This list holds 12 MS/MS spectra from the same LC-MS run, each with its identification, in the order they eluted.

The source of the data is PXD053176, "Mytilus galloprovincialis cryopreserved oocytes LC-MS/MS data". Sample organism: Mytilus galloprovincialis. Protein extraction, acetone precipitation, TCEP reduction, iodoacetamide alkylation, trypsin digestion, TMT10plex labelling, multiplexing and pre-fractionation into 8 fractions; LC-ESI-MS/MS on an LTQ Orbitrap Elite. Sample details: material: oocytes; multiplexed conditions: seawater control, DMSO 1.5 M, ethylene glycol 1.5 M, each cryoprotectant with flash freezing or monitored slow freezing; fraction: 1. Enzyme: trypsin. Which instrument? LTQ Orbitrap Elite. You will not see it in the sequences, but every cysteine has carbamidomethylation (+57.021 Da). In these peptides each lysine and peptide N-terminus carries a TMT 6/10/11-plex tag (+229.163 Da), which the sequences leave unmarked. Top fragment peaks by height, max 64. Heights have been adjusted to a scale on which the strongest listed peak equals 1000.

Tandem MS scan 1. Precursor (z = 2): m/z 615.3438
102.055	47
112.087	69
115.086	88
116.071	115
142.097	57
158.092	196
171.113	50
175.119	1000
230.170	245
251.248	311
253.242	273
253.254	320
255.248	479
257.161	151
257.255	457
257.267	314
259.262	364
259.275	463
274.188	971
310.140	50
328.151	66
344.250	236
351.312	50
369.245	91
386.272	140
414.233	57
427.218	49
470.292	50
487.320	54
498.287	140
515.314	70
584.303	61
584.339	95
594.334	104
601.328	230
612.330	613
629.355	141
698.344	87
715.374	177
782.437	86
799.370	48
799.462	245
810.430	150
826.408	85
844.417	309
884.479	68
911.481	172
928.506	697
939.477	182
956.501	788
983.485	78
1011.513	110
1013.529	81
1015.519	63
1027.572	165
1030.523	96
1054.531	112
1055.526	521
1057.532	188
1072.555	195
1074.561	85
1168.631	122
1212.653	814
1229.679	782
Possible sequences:
#1 RENPTEVR (99%)
Molecular formula: C48[13C]4H89N16[15N]O17; Calculated monoisotopic mass: 1228.6727 Da; Error: +0.3 ppm; Share of listed intensity explained: 51%; Backbone bonds with an ion: 6 of 7
Fragment annotation: imm. E (102.055), imm. R-NH3 (112.087), y1-NH3 (158.092), y1 (175.119), cleaved tag (230.170), y2-NH3 (257.161), y2 (274.188), internal-PTE-H2O (310.140), internal-PTE (328.151), b1 (386.272), b5 2+ (414.233), internal-PTEV (427.218), a2 (487.320), b2-NH3 (498.287), b2 (515.314), y5-NH3 (584.303), y5 (601.328), b3-NH3 (612.330), b3 (629.355), y6-NH3 (698.344), y6 (715.374), b5-NH3 (810.430), y7-H2O (826.408), y7 (844.417), a6 (928.506), b6-NH3 (939.477), b6 (956.501), prec (1229.679)

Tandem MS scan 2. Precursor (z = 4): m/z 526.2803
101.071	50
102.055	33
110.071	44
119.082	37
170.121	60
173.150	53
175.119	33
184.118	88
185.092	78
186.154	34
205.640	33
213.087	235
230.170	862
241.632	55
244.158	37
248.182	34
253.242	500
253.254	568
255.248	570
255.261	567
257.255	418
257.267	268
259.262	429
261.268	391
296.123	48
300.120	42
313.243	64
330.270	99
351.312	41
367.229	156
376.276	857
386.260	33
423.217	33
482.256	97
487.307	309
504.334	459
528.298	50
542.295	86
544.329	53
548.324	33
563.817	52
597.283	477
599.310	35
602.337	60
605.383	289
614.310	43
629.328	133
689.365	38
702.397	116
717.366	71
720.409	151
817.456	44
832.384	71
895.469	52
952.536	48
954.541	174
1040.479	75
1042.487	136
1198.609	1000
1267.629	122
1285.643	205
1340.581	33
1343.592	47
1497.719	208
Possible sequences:
#1 HDDKEDSPDTQK (99%)
Molecular formula: C80[13C]12H147N20[15N]3O32; Calculated monoisotopic mass: 2101.0896 Da; Error: +1.2 ppm; Share of listed intensity explained: 55%; Backbone bonds with an ion: 11 of 11; Organism: Mytilus galloprovincialis
Fragment annotation: imm. Q (101.071), imm. E (102.055), imm. H (110.071), b1 2+ (184.118), internal-SP (185.092), internal-PD (213.087), cleaved tag (230.170), b2 2+ (241.632), y2-NH3 2+ (244.158), internal-DSP (300.120), b1 (367.229), y1 (376.276), b2 (482.256), y2-NH3 (487.307), y2 (504.334), b5 2+ (542.295), b3 (597.283), internal-DKE (602.337), y3 (605.383), internal-KEDS (689.365), y4-H2O (702.397), internal-DDKE (717.366), y4 (720.409), y5 (817.456), b4 (954.541), b6 (1198.609), b7-H2O (1267.629), b7 (1285.643), b9 (1497.719)

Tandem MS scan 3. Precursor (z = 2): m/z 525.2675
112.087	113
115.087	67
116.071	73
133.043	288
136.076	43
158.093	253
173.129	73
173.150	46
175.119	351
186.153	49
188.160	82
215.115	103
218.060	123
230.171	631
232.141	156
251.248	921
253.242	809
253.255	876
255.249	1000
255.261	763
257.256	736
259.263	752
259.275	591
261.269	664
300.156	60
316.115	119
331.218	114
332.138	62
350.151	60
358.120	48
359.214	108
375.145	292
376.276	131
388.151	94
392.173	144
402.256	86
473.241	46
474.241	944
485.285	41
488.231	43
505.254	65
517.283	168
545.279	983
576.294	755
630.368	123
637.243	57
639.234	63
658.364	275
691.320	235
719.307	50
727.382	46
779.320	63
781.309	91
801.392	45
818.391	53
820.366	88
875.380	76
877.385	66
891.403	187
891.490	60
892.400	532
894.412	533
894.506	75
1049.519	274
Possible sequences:
#1 EDAICGR (99%)
Molecular formula: C39[13C]4H73N12[15N]O15S; Calculated monoisotopic mass: 1048.5174 Da; Error: +2.9 ppm; Share of listed intensity explained: 37%; Backbone bonds with an ion: 6 of 6; Organism: Mytilus galloprovincialis
Fragment annotation: imm. R-NH3 (112.087), imm. C(cam) (133.043), y1-NH3 (158.093), y1 (175.119), y2-NH3 (215.115), cleaved tag (230.171), y2 (232.141), internal-DAI (300.156), a1 (331.218), b1 (359.214), y3-NH3 (375.145), y3 (392.173), b2 (474.241), y4-NH3 (488.231), y4 (505.254), a3 (517.283), b3 (545.279), y5 (576.294), a4 (630.368), b4 (658.364), y6 (691.320), b5 (818.391)

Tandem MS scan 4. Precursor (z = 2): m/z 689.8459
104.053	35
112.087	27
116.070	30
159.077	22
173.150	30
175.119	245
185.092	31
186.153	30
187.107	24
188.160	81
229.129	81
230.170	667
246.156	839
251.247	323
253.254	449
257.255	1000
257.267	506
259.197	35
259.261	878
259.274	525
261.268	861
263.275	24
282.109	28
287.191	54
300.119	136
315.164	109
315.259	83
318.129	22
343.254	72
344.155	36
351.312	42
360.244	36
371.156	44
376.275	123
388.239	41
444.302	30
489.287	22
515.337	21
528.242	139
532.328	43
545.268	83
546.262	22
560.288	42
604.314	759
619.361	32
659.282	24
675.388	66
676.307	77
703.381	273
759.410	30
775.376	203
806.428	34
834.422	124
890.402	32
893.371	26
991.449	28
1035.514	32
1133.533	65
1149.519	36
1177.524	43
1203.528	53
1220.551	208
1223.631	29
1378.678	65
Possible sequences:
#1 GTTDVMPSDAR (99%)
Molecular formula: C53[13C]4H96N15[15N]O21S; Calculated monoisotopic mass: 1377.6761 Da; Error: +0.8 ppm; Share of listed intensity explained: 42%; Backbone bonds with an ion: 8 of 10; Organism: Mytilus galloprovincialis
Fragment annotation: imm. M (104.053), imm. R-NH3 (112.087), y1 (175.119), y2-NH3 (229.129), cleaved tag (230.170), y2 (246.156), a1 (259.197), internal-PSD-H2O (282.109), b1 (287.191), internal-PSD (300.119), internal-TTD (318.129), y3-NH3 (344.155), a2 (360.244), internal-PSDA (371.156), b2 (388.239), b3 (489.287), y5-NH3 (528.242), y5 (545.268), b4 (604.314), y6-NH3 (659.282), a5 (675.388), y6 (676.307), b5 (703.381), y7 (775.376), a6 (806.428), b6 (834.422), y8 (890.402), y9 (991.449), b9 (1133.533), prec (1378.678)

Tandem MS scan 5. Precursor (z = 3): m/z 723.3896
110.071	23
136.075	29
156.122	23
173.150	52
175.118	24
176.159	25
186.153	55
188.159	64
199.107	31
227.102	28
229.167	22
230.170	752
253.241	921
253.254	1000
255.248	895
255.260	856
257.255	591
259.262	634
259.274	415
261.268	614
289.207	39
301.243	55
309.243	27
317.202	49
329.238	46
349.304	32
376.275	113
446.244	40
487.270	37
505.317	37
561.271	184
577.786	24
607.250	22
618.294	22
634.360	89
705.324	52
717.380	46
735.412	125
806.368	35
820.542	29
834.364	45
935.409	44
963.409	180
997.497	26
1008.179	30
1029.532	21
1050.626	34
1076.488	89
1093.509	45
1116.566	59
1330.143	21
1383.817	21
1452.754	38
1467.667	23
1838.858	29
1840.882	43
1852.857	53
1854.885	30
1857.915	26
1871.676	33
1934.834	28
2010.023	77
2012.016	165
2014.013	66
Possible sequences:
#1 SEDGSEELKTEEK (90%)
Molecular formula: C83[13C]12H157N18[15N]3O35; Calculated monoisotopic mass: 2167.1465 Da; Error: +0.2 ppm; Share of listed intensity explained: 21%; Backbone bonds with an ion: 12 of 12; Organism: Mytilus galloprovincialis
Fragment annotation: cleaved tag (230.170), a1 (289.207), b1 (317.202), y1 (376.275), b2 (446.244), y2 (505.317), b3 (561.271), b4 (618.294), y3 (634.360), b5 (705.324), b9 2+ (717.380), y4 (735.412), a6 (806.368), b6 (834.364), a7 (935.409), b7 (963.409), b8 (1076.488)

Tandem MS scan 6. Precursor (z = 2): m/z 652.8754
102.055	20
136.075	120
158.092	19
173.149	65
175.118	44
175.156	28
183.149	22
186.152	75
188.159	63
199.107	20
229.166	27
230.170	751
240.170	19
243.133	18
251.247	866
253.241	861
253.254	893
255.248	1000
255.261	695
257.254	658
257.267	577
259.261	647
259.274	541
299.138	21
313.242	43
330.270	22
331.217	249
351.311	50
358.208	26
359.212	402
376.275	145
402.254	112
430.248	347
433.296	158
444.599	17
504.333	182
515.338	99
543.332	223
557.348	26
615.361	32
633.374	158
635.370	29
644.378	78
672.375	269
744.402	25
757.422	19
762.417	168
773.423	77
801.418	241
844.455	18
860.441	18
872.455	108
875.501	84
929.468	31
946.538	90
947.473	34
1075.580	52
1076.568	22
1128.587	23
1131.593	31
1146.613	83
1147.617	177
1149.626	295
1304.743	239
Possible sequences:
#1 EALEEAGK (99%)
Molecular formula: C51[13C]8H99N11[15N]2O19; Calculated monoisotopic mass: 1303.7389 Da; Error: -2.1 ppm; Share of listed intensity explained: 34%; Backbone bonds with an ion: 7 of 7
Fragment annotation: imm. E (102.055), cleaved tag (230.170), a1 (331.217), b1 (359.212), y1 (376.275), a2 (402.254), b2 (430.248), y2 (433.296), y3 (504.333), a3 (515.338), b3 (543.332), y4-H2O (615.361), y4 (633.374), a4 (644.378), b4 (672.375), y5-H2O (744.402), y5 (762.417), a5 (773.423), b5 (801.418), a6 (844.455), b6 (872.455), y6 (875.501), b7 (929.468), y7 (946.538), prec (1304.743)

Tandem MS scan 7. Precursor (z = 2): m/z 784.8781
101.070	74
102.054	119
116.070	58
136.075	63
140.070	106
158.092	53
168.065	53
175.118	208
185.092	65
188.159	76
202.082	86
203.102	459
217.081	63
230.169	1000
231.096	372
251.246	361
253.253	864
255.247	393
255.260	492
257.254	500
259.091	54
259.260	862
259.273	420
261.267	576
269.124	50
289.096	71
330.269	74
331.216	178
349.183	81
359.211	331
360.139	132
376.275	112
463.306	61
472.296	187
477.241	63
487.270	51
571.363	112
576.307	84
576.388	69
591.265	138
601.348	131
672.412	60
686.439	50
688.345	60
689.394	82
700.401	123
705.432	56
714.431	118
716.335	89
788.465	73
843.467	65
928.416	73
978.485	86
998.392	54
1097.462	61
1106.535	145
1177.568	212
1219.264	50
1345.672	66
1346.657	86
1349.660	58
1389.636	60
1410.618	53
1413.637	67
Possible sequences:
#1 ELVEYDCQQR (90%)
Molecular formula: C63[13C]4H106N17[15N]O23S; Calculated monoisotopic mass: 1567.7503 Da; Error: -5.5 ppm; Share of listed intensity explained: 26%; Backbone bonds with an ion: 6 of 9; Organism: Mytilus galloprovincialis
Fragment annotation: imm. Q (101.070), imm. E (102.054), imm. Y (136.075), y1-NH3 (158.092), y1 (175.118), cleaved tag (230.169), a1 (331.216), b1 (359.211), b2 (472.296), b3 (571.363), y4 (591.265), a4 (672.412), b4 (700.401), b6 (978.485), y7 (998.392), y8 (1097.462)

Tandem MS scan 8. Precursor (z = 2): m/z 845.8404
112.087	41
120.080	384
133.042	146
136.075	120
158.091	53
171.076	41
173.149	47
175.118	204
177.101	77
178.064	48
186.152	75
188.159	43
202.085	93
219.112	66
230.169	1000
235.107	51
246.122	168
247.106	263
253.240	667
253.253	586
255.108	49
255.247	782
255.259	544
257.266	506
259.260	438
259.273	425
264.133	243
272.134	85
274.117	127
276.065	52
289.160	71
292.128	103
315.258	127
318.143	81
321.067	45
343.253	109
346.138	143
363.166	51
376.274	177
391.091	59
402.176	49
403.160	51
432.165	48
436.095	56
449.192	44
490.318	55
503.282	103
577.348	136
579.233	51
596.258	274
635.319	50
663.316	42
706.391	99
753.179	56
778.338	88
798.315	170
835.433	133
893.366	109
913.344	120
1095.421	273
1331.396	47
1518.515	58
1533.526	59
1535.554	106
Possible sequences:
#1 LCCDDSDFCNR (99%)
Molecular formula: C63[13C]4H104N19[15N]O25S3; Calculated monoisotopic mass: 1689.6748 Da; Error: -5.1 ppm; Share of listed intensity explained: 35%; Backbone bonds with an ion: 9 of 10
Fragment annotation: imm. R-NH3 (112.087), imm. F (120.080), imm. C(cam) (133.042), y1-NH3 (158.091), y1 (175.118), cleaved tag (230.169), y2-NH3 (272.134), y2 (289.160), a1 (315.258), b1 (343.253), internal-CDD (391.091), y3-NH3 (432.165), internal-CCD (436.095), y3 (449.192), b2 (503.282), y4-NH3 (579.233), y4 (596.258), a3 (635.319), b3 (663.316), b4 (778.338), y6 (798.315), b5 (893.366), y7 (913.344), b7 (1095.421), y10-NH3 (1331.396)

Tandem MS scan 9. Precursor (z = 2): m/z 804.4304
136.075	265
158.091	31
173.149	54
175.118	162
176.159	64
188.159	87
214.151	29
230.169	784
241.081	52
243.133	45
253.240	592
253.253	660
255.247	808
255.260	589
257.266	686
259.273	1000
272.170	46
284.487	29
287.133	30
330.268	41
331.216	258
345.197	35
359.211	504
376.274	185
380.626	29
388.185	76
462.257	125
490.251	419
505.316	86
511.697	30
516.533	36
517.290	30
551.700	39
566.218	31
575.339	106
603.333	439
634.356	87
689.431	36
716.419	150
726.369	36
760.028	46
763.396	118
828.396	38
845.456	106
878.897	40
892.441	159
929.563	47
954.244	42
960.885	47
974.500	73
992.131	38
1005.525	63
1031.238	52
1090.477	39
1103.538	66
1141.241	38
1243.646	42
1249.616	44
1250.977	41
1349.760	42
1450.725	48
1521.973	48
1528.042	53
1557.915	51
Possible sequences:
#1 EMLIEEEEK (99%)
Molecular formula: C64[13C]8H120N12[15N]2O24S; Calculated monoisotopic mass: 1606.8530 Da; Error: -4.2 ppm; Share of listed intensity explained: 37%; Backbone bonds with an ion: 8 of 8; Organism: Mytilus galloprovincialis
Fragment annotation: cleaved tag (230.169), a1 (331.216), b1 (359.211), y1 (376.274), a2 (462.257), b2 (490.251), y2 (505.316), a3 (575.339), b3 (603.333), y3 (634.356), b4 (716.419), y4 (763.396), b5 (845.456), y5 (892.441), b6 (974.500), y6 (1005.525), b7 (1103.538)

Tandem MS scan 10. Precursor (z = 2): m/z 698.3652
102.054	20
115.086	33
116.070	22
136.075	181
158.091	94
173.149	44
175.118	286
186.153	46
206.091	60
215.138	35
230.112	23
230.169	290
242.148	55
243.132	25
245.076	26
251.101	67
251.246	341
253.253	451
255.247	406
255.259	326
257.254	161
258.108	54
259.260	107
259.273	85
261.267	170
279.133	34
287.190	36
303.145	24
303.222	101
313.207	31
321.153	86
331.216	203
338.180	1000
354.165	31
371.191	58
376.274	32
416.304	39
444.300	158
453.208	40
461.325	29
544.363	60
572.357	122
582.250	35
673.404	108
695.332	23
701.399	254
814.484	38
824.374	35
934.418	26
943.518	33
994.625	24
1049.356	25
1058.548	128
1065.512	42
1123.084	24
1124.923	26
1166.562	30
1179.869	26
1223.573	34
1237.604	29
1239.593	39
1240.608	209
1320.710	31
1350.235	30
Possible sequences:
#1 TLQEIEDYR (99%)
Molecular formula: C58[13C]4H99N14[15N]O21; Calculated monoisotopic mass: 1394.7244 Da; Error: -6.2 ppm; Share of listed intensity explained: 55%; Backbone bonds with an ion: 8 of 8; Organism: Mytilus galloprovincialis
Fragment annotation: imm. E (102.054), imm. Y (136.075), y1-NH3 (158.091), y1 (175.118), internal-EI-CO (215.138), internal-QE-CO (230.112), cleaved tag (230.169), internal-LQ (242.148), internal-EI (243.132), internal-ED (245.076), internal-QE (258.108), a1 (303.222), y2-NH3 (321.153), b1 (331.216), y2 (338.180), internal-LQE (371.191), a2 (416.304), b2 (444.300), y3 (453.208), a3 (544.363), b3 (572.357), y4 (582.250), a4 (673.404), y5 (695.332), b4 (701.399), b5 (814.484), y6 (824.374), y7-H2O (934.418), b6 (943.518), b7 (1058.548), y8 (1065.512)

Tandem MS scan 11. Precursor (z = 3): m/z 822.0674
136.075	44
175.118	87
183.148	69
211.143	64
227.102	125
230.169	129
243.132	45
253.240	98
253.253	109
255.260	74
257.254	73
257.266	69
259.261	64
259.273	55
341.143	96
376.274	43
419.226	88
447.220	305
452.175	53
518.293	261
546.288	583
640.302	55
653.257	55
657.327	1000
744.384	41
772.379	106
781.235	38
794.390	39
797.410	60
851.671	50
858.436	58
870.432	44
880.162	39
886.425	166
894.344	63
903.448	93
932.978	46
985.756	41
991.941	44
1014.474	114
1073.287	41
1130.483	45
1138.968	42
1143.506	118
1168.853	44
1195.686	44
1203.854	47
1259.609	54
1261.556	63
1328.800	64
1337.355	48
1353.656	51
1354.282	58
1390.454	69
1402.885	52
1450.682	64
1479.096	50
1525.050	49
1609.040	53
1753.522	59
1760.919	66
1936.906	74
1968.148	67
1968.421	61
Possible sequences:
#1 GCVPENQPPLEELDPEQQR (99%)
Molecular formula: C101[13C]4H167N28[15N]O37S; Calculated monoisotopic mass: 2463.1903 Da; Error: -4.0 ppm; Share of listed intensity explained: 58%; Backbone bonds with an ion: 9 of 18; Organism: Mytilus galloprovincialis
Fragment annotation: y1 (175.118), internal-PL-CO (183.148), internal-PL (211.143), internal-PE (227.102), cleaved tag (230.169), internal-LE (243.132), internal-PEN (341.143), a2 (419.226), b2 (447.220), a3 (518.293), b3 (546.288), y5-NH3 (640.302), y5 (657.327), a5 (744.384), b5 (772.379), b6 (886.425), b7 (1014.474), y9 (1143.506), y11 (1353.656)

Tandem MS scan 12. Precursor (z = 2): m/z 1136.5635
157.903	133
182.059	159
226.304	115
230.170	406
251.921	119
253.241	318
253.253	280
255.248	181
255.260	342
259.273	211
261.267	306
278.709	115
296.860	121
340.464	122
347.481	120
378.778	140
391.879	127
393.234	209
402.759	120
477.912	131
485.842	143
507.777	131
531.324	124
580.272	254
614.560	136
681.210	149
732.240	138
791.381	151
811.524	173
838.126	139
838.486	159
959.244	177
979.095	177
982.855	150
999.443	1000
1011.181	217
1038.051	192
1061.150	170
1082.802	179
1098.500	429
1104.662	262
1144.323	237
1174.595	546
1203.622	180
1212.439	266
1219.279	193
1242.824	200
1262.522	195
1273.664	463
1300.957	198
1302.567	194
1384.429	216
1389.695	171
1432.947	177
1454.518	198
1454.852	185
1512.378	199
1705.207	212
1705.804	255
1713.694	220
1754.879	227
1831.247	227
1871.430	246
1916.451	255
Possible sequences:
#1 YSSSTEDVPIVIGDEEFR (90%)
Molecular formula: C97[13C]4H155N22[15N]O36; Calculated monoisotopic mass: 2271.1110 Da; Error: +0.7 ppm; Share of listed intensity explained: 24%; Backbone bonds with an ion: 5 of 17; Organism: Mytilus galloprovincialis
Fragment annotation: b1 (393.234), y4 (580.272), b7 (999.443), b8 (1098.500), y10 (1174.595), y11 (1273.664), b11-H2O (1389.695), y15 (1705.804)